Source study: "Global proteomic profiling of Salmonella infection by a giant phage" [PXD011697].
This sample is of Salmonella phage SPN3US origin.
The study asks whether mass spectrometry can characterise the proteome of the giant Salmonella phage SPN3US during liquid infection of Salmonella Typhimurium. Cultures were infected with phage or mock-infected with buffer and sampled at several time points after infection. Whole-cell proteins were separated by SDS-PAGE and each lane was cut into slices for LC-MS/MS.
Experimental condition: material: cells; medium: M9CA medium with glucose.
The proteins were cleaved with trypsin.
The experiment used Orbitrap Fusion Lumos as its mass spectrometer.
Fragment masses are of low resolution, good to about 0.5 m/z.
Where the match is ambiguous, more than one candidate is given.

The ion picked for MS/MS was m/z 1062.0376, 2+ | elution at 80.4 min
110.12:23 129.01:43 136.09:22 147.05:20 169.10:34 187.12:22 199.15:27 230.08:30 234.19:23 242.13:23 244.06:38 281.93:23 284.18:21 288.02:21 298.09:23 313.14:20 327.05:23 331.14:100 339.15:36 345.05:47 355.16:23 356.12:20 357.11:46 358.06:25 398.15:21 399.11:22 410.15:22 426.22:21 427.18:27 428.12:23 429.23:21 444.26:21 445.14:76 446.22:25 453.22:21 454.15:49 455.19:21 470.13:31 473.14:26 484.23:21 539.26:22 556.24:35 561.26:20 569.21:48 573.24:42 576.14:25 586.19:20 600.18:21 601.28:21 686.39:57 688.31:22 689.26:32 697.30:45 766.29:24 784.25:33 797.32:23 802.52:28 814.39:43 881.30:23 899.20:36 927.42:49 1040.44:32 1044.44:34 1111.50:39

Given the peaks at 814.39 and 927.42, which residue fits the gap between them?
Gap of 113.03 observed, consistent with residue mass 113.08 for leucine or isoleucine (L/I).

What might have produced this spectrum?
(pyro)-QIGGDDQSDIALLQIQNPSK, 99%

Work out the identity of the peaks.
y1 147.05, y2 234.19, y3 331.14, y4 445.14, y5 573.24, y6 686.39, y7 814.39, y8 927.42, y9 1040.44, y10 1111.50, b4 339.15, b5 454.15, b6 569.21, b7 697.30, b8 784.25, b9 899.20, y1-H2O 129.01, y3-H2O 313.14, y4-H2O 427.18, y7-NH3 797.32, b8-H2O 766.29, b9-H2O 881.30, a5 426.22, y10 2+ or y5-NH3 556.24, y4 isotope 446.22

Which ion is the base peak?
The ion y3 accounts for m/z 331.14: the last 3 residues (PSK), charge 1+.

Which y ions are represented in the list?
y1, y2, y3, y4, y5, y6, y7, y8, y9 and y10.